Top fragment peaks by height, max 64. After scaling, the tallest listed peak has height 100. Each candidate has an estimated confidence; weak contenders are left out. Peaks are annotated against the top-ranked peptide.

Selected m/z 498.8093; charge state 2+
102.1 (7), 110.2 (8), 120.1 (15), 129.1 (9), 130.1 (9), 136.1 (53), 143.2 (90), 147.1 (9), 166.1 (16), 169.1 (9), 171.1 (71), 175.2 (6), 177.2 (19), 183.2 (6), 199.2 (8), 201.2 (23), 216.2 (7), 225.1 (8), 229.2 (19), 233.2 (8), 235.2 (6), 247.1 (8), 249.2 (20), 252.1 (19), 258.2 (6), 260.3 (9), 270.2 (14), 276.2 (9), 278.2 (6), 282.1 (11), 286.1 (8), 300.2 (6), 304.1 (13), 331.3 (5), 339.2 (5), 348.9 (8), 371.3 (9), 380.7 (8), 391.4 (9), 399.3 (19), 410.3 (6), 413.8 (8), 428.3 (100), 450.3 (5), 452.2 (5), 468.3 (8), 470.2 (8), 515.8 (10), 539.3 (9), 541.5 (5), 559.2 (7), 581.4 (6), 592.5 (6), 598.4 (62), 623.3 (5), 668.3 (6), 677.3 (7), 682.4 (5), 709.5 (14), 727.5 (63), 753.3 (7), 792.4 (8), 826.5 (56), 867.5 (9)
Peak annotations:
y1 +K: 147.1
y2 +L: 260.3
y3 +A: 331.3
y4 +P: 428.3
y5 +I: 541.5
y6 +G: 598.4
y7 +E: 727.5
y8 +V: 826.5
y8(2+): 413.8
b2 +AV: 171.1
b3 +V: 270.2
b4 +E: 399.3
y1-H2O: 129.1
y1-NH3: 130.1
y4-H2O: 410.3
y6-NH3: 581.4
b3-H2O: 252.1
a2: 143.2
a4: 371.3
y7-H2O or a8: 709.5
Suggested sequence: AVVEGIPALK
Match confidence: very high
Modifications: none
Theoretical neutral mass: 995.6015 Da
Mass error: +2.5 ppm
Share of listed intensity explained: 57%
Bond coverage: 8 of 9
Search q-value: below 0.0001

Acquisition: Biological source: Salmonella phage SPN3US. Sample conditions: material: cells; medium: M9CA medium with glucose. Enzyme used for proteolysis: trypsin. Mass spectrometer: Orbitrap Fusion Lumos. MS2 resolution: low (0.5 m/z tolerance).